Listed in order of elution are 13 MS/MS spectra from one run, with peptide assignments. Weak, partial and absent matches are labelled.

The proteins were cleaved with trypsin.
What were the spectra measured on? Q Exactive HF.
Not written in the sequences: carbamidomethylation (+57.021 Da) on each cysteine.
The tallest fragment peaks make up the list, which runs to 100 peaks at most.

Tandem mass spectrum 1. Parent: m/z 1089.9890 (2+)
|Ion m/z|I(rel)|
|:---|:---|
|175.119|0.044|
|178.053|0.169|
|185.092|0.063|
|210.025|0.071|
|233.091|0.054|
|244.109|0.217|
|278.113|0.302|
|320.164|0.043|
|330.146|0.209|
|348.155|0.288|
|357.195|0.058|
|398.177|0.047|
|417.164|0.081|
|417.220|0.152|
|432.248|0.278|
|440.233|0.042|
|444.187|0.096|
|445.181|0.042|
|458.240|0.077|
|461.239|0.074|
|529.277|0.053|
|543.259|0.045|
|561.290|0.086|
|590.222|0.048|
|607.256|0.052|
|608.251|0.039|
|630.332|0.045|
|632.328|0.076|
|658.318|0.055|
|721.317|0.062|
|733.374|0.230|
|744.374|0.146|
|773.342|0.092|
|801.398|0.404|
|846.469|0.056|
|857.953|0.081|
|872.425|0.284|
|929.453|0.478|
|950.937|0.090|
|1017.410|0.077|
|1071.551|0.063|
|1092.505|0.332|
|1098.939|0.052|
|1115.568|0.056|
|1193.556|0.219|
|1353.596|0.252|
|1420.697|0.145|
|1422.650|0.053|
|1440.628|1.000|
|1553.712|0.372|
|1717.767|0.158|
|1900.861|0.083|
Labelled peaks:
ion	m/z
y1	175.119
internal PS	185.092
b2	278.113
internal PSY-H2O	330.146
internal PSY	348.155
y4	417.220
b4-H2O	444.187
internal PSYI	461.239
b5-H2O	607.256
y6	630.332
b6-NH3	721.317
y8	744.374
y9	801.398
y11	929.453
y19 2+	950.937
y13	1193.556
y14	1353.596
y15	1440.628
y16	1553.712
y19	1900.861
Shortlist:
#1 YNPSYISCTYGAGGGNVGANR with an M+1 precursor - confident, 99%
Precursor neutral mass: 2177.963 Da (M+1 peak)

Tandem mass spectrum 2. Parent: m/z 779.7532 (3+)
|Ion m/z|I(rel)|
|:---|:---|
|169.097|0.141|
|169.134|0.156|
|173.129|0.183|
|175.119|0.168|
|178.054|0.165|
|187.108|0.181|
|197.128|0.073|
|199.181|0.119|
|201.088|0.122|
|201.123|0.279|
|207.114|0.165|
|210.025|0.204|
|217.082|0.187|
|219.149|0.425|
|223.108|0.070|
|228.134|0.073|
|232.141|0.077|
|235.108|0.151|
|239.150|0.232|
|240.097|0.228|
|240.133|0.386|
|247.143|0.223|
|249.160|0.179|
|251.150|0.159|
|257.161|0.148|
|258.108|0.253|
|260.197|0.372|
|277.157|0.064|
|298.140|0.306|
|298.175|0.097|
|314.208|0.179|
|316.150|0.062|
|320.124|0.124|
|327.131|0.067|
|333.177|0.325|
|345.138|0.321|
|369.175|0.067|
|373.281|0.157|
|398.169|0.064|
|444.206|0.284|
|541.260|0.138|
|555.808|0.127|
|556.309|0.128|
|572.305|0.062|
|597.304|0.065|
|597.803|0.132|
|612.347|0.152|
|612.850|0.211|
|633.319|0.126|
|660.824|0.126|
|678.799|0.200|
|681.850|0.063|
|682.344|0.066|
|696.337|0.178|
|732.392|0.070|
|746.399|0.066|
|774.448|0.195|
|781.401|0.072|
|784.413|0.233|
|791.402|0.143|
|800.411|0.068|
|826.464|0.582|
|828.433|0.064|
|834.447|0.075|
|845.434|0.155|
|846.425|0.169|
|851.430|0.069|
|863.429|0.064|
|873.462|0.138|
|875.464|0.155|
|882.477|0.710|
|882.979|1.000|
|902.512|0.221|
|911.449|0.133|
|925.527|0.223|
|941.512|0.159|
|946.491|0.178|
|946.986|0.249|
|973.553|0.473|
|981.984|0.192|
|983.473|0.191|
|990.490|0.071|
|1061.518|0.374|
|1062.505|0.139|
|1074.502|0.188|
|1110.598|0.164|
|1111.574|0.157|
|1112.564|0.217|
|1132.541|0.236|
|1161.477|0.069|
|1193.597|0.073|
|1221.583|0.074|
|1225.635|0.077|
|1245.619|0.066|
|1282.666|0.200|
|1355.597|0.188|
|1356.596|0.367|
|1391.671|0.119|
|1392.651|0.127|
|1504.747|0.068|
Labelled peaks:
ion	m/z
b2-H2O	169.097
b2	187.108
internal AEG-H2O	240.097
internal AEG	258.108
y2	260.197
b3-H2O	298.140
internal PVT	298.175
b3	316.150
y3	373.281
b4	444.206
internal PVTAGD	541.260
y11 2+	556.309
b5	572.305
y12 2+	612.850
b13 2+	681.850
y8	774.448
y17 2+	834.447
y18 2+	882.979
b18 2+	911.449
y11	1111.574
b11	1112.564
b12	1225.635
Shortlist:
#1 VSEQKPVTAGDLHAEGAMAALLK with an M+1 precursor - confident, 99%
Precursor neutral mass: 2336.238 Da (M+1 peak)

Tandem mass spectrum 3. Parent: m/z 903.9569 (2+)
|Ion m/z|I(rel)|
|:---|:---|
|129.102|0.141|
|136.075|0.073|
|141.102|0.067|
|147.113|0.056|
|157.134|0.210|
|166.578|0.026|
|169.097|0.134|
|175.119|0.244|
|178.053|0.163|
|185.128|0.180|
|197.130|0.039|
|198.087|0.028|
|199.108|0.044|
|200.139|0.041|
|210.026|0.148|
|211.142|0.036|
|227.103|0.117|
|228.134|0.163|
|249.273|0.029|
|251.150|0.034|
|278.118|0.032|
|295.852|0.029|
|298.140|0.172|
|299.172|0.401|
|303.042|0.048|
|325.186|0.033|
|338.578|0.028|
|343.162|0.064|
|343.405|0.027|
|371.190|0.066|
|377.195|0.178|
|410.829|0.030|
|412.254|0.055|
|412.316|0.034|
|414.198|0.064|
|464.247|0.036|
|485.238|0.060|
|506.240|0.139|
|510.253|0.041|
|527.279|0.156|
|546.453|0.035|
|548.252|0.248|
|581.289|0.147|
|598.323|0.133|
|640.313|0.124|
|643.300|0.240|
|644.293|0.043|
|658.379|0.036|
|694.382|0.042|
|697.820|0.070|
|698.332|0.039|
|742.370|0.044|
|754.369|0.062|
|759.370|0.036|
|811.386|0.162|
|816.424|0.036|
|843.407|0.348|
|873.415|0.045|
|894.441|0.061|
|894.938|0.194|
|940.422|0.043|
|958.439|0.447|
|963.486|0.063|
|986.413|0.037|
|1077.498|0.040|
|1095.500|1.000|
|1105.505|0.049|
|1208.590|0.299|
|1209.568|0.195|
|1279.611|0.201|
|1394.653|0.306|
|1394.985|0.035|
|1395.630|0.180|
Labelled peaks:
ion	m/z
a2	157.134
y1	175.119
b2	185.128
internal LN-CO	200.139
internal LN	228.134
internal IH	251.150
b3	299.172
internal NLD	343.162
y3	377.195
b4	412.254
internal NLDA	414.198
y4	506.240
b5-NH3	510.253
b5	527.279
y9 2+	548.252
b6-NH3	581.289
b6	598.323
y11 2+	640.313
y5	643.300
b7-NH3	694.382
y12 2+	697.820
y6	742.370
y13 2+	754.369
y14 2+	811.386
y7	843.407
precursor-H2O 2+	894.441
precursor-NH3 2+	894.938
y8-H2O	940.422
y8	958.439
b9	963.486
y9-H2O	1077.498
y9	1095.500
y10	1208.590
y11	1279.611
y12	1394.653
Shortlist:
#1 ALNLDAIHDTVHEMAR with an M+1 precursor - confident, 99%
Precursor neutral mass: 1805.899 Da (M+1 peak)

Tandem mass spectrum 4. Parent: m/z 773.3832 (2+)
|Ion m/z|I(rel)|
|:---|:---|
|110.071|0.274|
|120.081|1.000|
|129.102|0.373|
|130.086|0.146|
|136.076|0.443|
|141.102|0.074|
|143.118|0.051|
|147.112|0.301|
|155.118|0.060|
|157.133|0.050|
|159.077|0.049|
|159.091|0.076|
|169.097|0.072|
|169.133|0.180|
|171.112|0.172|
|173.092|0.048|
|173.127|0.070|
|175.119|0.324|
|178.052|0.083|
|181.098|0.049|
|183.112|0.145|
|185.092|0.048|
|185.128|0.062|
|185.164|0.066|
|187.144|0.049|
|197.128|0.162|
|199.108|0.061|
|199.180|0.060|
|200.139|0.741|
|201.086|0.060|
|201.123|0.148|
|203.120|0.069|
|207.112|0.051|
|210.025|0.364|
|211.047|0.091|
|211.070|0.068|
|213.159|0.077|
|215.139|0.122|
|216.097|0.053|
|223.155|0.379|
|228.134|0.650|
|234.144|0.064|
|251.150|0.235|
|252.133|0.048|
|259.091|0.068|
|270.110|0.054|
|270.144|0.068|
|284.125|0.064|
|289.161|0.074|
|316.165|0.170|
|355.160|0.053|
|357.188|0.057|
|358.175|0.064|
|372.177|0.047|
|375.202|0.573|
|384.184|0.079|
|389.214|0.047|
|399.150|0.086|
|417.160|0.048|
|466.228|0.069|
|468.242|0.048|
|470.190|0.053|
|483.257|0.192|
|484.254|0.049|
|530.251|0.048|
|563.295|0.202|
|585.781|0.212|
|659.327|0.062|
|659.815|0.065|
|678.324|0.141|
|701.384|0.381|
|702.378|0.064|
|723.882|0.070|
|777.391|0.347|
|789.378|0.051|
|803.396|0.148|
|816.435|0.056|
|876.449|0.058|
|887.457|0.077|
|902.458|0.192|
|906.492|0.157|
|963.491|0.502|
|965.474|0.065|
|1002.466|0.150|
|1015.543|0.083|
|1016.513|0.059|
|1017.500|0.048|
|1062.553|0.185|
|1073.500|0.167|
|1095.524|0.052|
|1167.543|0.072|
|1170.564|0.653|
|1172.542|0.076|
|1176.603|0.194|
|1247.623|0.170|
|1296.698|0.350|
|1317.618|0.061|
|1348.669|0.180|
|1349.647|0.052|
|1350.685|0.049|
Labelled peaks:
ion	m/z
immonium F	120.081
y1-H2O	129.102
y1-NH3	130.086
y1	147.112
a2	200.139
b2	228.134
y2	234.144
internal PAD	284.125
internal FPA	316.165
internal PQE	355.160
b3-H2O	357.188
b3-NH3	358.175
b3	375.202
internal PADD	399.150
internal PQEL	468.242
internal PADDA	470.190
y11 2+	585.781
y12 2+	659.327
y6	701.384
y8	887.457
y9	1002.466
y10	1073.500
y11	1170.564
y12	1317.618
Shortlist:
#1 NLFPADDAPQELSK with an M+1 precursor - confident, 99%
Precursor neutral mass: 1544.752 Da (M+1 peak)

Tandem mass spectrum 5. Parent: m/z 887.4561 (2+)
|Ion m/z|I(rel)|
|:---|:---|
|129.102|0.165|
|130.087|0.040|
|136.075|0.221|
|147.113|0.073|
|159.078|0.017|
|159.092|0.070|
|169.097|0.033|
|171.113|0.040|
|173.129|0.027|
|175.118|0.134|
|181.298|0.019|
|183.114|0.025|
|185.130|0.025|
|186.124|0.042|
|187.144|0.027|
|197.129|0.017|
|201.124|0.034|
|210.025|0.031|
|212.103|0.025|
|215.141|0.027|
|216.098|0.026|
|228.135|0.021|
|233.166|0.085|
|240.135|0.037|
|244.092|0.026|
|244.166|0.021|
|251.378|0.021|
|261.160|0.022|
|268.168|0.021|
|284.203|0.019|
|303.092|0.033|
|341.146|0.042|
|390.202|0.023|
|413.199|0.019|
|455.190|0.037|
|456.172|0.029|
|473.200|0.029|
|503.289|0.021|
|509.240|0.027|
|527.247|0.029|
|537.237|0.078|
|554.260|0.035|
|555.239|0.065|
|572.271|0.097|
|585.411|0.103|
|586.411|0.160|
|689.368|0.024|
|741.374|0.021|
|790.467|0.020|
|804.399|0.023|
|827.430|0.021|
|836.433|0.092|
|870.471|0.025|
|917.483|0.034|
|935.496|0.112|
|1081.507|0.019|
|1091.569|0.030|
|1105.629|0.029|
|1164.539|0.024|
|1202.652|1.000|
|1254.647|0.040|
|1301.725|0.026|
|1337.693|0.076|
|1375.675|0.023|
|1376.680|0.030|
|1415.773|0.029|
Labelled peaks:
ion	m/z
immonium Y	136.075
internal GT	159.078
internal GI	171.113
y1	175.118
internal VP	197.129
b3-H2O	212.103
internal EN-CO	216.098
internal GVA	228.135
internal EN	244.092
internal PGI	268.168
b4-H2O	341.146
b5-H2O	455.190
b5-NH3	456.172
b5	473.200
b6-H2O	554.260
b6-NH3	555.239
b6	572.271
y8	836.433
y9-H2O	917.483
y9	935.496
y12	1202.652
y13	1301.725
y14	1415.773
Shortlist:
#1 AGTENVPGIVGYGVAAE[Methyl]R - unlikely, 35%
Precursor neutral mass: 1772.898 Da

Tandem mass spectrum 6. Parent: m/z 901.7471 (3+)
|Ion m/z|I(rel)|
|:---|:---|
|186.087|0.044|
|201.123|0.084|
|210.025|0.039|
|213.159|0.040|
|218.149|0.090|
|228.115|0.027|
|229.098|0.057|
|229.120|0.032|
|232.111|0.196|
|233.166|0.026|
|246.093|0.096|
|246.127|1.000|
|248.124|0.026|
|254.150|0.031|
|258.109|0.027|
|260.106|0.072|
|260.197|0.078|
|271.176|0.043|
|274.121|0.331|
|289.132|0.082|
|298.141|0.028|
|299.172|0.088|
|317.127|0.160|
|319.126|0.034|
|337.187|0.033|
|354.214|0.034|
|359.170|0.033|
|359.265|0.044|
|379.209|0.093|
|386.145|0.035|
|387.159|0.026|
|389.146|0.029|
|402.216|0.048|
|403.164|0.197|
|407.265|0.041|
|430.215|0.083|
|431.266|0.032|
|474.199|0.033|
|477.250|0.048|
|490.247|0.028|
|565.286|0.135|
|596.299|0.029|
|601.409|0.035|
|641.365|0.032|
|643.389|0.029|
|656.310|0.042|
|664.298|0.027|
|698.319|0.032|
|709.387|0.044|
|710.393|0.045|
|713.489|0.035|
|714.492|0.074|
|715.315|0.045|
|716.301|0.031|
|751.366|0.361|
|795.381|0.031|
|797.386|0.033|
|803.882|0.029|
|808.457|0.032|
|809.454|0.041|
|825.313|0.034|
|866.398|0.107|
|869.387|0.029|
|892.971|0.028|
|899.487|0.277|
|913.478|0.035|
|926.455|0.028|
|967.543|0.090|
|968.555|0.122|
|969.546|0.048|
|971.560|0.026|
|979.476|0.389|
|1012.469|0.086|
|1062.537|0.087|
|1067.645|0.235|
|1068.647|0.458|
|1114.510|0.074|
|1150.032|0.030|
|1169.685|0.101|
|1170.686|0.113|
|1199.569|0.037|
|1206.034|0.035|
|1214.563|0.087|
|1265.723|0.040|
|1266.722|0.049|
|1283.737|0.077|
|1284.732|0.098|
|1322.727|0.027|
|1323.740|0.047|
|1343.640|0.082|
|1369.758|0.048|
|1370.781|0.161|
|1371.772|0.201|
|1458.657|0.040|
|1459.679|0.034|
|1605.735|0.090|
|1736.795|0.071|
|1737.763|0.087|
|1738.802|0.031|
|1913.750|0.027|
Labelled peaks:
ion	m/z
y2-NH3	201.123
y2	218.149
a2	246.127
internal EAG	258.109
b2	274.121
b3	403.164
y4	431.266
b4	474.199
y8	899.487
y18 2+	1012.469
y9	1062.537
y20 2+	1114.510
y21 2+	1150.032
y22-NH3 2+	1206.034
y22 2+	1214.563
y12	1343.640
y13	1458.657
y14	1605.735
y15	1736.795
Shortlist:
#1 CIEAGFSSIMFDGSHYPIEENVAK with an M+2 precursor - confident, 99%
Precursor neutral mass: 2702.219 Da (M+2 peak)

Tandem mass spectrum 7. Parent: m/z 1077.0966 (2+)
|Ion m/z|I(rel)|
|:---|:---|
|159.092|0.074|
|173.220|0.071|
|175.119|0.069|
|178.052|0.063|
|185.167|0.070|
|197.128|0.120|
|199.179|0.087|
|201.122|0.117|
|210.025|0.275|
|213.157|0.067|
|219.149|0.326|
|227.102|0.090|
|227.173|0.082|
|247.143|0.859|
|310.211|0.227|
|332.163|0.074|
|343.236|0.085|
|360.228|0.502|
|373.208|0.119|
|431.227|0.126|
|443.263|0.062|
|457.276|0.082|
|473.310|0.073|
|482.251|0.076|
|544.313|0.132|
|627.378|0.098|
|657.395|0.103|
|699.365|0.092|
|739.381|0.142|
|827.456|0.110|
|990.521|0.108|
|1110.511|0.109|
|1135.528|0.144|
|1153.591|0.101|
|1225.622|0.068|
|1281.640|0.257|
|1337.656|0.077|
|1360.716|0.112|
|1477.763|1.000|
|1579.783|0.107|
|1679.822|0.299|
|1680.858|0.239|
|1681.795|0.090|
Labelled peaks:
ion	m/z
internal PV	197.128
internal II-CO	199.179
internal VI	213.157
a2	219.149
internal II	227.173
b2	247.143
y3	343.236
b3	360.228
y4	457.276
b4	473.310
y6	627.378
b6-H2O	657.395
y14 2+	739.381
y8	827.456
y9	990.521
y10	1153.591
y12	1281.640
y14	1477.763
Shortlist:
#1 FVIITTPVGAYYAEGINPVK with an M+1 precursor - confident, 99%
Precursor neutral mass: 2152.179 Da (M+1 peak)

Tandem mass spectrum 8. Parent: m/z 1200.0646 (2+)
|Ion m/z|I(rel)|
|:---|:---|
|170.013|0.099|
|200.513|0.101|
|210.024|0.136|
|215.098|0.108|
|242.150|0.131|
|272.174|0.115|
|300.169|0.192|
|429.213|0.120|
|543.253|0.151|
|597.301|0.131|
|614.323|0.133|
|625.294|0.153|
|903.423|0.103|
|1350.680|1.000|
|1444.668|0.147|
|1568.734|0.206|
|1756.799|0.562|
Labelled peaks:
ion	m/z
a2	272.174
b2	300.169
b3	429.213
b4	543.253
b5-NH3	625.294
y12	1350.680
y14	1568.734
y16	1756.799
Shortlist:
#1 WLENVGMSMPTTTDEFEAVLK with an M+1 precursor - probable, 90%
Precursor neutral mass: 2398.115 Da (M+1 peak)

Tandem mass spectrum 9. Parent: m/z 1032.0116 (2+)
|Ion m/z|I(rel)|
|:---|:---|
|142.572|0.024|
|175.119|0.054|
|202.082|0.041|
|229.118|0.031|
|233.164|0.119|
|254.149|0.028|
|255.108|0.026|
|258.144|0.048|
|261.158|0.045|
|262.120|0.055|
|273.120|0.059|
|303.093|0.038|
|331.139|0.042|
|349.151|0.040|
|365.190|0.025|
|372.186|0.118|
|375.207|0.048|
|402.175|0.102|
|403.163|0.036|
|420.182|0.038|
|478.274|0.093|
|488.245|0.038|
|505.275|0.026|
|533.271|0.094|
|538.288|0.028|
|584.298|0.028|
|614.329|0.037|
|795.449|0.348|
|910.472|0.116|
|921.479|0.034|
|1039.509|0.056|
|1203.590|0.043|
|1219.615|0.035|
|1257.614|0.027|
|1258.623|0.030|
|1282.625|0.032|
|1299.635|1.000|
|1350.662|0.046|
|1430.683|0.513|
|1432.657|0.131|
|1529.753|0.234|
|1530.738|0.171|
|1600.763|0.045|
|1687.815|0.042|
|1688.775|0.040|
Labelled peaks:
ion	m/z
y1	175.119
internal NS	202.082
a2	233.164
internal NSA-H2O	255.108
internal SAV	258.144
b2	261.158
internal FN	262.120
internal NSA	273.120
internal FNS-H2O	331.139
internal FNS	349.151
internal NSAV	372.186
b3	375.207
y4	478.274
a5	505.275
b5	533.271
b6-H2O	614.329
y9	1039.509
y11-NH3	1282.625
y11	1299.635
y12	1430.683
y13	1529.753
y14	1600.763
y15	1687.815
Shortlist:
#1 IFNSAVMPYGDEFIGVFR with an M+1 precursor - confident, 99%
Precursor neutral mass: 2062.009 Da (M+1 peak)

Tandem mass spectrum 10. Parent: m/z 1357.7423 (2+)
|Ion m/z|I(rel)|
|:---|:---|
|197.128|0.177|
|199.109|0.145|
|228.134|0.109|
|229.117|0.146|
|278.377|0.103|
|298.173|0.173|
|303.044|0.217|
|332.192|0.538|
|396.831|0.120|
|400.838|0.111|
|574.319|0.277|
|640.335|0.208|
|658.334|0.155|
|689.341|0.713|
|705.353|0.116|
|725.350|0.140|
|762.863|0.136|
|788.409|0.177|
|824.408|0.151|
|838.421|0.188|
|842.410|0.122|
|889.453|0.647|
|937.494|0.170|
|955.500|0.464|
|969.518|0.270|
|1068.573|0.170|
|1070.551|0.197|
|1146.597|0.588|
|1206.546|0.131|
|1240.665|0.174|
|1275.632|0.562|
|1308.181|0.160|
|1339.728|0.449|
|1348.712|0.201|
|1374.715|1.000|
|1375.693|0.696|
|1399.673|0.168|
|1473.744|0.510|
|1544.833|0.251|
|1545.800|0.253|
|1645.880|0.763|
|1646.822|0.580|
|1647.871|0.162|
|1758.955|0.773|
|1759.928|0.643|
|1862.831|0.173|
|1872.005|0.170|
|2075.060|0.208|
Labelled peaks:
ion	m/z
b2	197.128
internal IN	228.134
internal VE	229.117
b3	298.173
y3	332.192
y5	574.319
b7	640.335
y6	689.341
y7	788.409
b9-H2O	824.408
b9	842.410
y8	889.453
b10-H2O	937.494
b10	955.500
b11	1068.573
y11	1146.597
b13	1240.665
y12	1275.632
b14	1339.728
precursor-NH3 2+	1348.712
y13	1374.715
y14	1473.744
y15	1544.833
y16	1645.880
y17	1758.955
y18	1872.005
Shortlist:
#1 VPTPTGSTTILTAVVEGTVTVDEINAK with an M+1 precursor - confident, 99%
Precursor neutral mass: 2713.470 Da (M+1 peak)

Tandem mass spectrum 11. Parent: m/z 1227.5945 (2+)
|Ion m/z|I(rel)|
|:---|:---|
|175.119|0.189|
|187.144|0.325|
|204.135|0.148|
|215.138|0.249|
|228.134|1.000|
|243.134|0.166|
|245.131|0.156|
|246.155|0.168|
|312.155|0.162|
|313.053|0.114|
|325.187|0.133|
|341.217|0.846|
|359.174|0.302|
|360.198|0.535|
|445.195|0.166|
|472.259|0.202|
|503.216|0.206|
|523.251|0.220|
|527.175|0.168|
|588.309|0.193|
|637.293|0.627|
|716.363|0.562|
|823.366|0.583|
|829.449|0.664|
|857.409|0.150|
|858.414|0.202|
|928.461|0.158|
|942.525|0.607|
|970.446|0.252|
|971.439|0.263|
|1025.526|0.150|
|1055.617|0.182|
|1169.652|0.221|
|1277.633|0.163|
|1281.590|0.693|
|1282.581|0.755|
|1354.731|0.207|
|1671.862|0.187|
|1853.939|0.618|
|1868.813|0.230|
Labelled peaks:
ion	m/z
y2	204.135
b2	228.134
internal PDV	312.155
b3	341.217
internal NLM	359.174
b4	472.259
y5	523.251
y6	637.293
y7	823.366
y8	970.446
y11	1281.590
Shortlist:
#1 INLMLSSGQDLPDVFWNFGDGK with an M+1 precursor - probable, 85%
Precursor neutral mass: 2453.174 Da (M+1 peak)

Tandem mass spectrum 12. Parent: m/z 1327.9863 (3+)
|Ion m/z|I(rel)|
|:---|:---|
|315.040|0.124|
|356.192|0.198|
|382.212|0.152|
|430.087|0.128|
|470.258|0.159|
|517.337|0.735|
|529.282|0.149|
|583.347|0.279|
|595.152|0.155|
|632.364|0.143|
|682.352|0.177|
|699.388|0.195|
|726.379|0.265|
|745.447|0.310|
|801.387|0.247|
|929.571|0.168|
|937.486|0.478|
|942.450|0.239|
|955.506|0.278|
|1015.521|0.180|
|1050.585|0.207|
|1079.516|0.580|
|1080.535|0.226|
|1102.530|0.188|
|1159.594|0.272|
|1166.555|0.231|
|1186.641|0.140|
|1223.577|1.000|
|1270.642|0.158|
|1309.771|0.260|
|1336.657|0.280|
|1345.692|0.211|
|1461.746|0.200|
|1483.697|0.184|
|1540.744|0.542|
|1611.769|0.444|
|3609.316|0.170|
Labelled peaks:
ion	m/z
internal VQQ	356.192
b7	726.379
b9	942.450
y9-CH4SO	1015.521
y9	1079.516
y10	1166.555
y11	1223.577
y12	1336.657
y14	1540.744
y15	1611.769
Shortlist:
#1 DGVVQQVDTPQNLYNAPGNLFVAGFIGSPQM[Oxidation]NFLDAK with an M+1 precursor - unlikely, 35%
#2 DGVVQQVDTPQNLYN[Deamidated]APGNLFVAGFIGSPQM[Oxidation]NFLDAK - unlikely, 20%
#3 DGVVQQVDTPQNLYNAPGN[Deamidated]LFVAGFIGSPQM[Oxidation]NFLDAK - unlikely, 15%
#4 DGVVQQVDTPQN[Deamidated]LYNAPGNLFVAGFIGSPQM[Oxidation]NFLDAK - unlikely, 15%
The extra dalton could be deamidation or an isotope peak.
Precursor neutral mass: 3980.937 Da (M+1 peak)

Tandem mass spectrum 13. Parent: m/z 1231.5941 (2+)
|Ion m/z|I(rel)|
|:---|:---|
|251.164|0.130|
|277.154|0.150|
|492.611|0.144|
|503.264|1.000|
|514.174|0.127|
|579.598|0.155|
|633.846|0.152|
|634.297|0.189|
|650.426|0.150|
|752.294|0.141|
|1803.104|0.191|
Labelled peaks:
ion	m/z
b2	277.154
y4	503.264
y5	634.297
Shortlist:
#1 LYIENVIDEFSEDFIMPCVK with an M+1 precursor - possible, 60%
Precursor neutral mass: 2461.174 Da (M+1 peak)